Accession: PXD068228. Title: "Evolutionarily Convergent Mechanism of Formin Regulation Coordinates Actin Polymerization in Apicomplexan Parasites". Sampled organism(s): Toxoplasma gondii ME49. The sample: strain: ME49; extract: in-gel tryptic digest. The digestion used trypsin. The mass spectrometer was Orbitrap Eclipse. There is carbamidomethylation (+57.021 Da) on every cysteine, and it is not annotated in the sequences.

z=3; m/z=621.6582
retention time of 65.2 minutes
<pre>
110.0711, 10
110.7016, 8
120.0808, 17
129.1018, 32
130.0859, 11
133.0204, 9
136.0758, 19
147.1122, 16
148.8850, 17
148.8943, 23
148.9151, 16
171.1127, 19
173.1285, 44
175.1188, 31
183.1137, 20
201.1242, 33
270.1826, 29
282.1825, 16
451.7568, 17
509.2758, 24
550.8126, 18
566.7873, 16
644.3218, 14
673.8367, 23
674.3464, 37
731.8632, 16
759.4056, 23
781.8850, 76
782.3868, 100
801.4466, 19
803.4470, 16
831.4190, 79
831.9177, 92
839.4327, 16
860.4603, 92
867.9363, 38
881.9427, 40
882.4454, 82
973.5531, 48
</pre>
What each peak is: y1 +R 175.12, y7++ 451.76, y8++ +D 509.28, y9++ +D 566.79, y11++ +VD 673.84, y14++ +LAF 839.43, y15++ +G 867.94, b3-NH3 282.18, imm F 120.08
Suggested sequence: KGLAFVDDDSLEEIRR
Est. probability: 90%
Alternative assignments: none close
Theoretical neutral mass: 1861.9534 Da
Mass error: -0.3 ppm
Backbone bonds with an ion: 7 of 15
Measured neutral mass: 1861.953 Da